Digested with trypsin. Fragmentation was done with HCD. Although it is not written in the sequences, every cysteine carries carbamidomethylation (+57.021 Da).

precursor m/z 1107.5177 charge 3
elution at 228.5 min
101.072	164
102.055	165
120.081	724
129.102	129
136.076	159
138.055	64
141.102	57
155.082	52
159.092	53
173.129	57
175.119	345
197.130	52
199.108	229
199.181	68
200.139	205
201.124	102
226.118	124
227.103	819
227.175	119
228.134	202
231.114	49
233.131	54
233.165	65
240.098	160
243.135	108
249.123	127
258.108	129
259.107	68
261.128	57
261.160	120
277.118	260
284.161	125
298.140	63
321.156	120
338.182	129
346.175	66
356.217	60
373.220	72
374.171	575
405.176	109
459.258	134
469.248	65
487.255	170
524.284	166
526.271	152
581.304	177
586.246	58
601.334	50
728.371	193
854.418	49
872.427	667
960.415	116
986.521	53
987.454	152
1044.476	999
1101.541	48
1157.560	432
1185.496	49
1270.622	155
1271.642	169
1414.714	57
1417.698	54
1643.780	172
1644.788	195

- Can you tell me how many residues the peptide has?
  Number of residues: 29.

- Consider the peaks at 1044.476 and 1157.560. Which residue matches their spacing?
  Observed 113.084, residue mass 113.084, matched to leucine or isoleucine (L/I).

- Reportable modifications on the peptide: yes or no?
  Yes. Modification(s): oxidation on M3.

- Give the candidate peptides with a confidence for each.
  NIM(+15.99)LNNDELEFEQAPEFLLGDGSFGSVYR, 0.99

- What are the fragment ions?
  101.072 [Q immonium], 102.055 [E immonium], 120.081 [F immonium], 136.076 [Y immonium], 175.119 [y1], 199.108 [internal PE-CO], 199.181 [internal LL-CO], 200.139 [a2], 227.103 [internal PE], 227.175 [internal LL], 228.134 [b2], 233.131 [internal IM(+15.99)-CO], 233.165 [internal FL-CO], 240.098 [internal EQ-H2O], 243.135 [internal EL], 249.123 [internal EF-CO], 258.108 [internal EQ], 259.107 [internal EF-H2O], 261.128 [internal IM(+15.99)], 261.160 [internal FL], 277.118 [internal EF], 298.140 [internal APE], 321.156 [y2-NH3], 338.182 [y2], 374.171 [internal PEF], 405.176 [internal FEQ], 487.255 [internal PEFL], 524.284 [y4], 581.304 [y5], 728.371 [y6], 854.418 [y8-H2O], 872.427 [y8], 960.415 [b8], 987.454 [y9], 1044.476 [y10], 1157.560 [y11]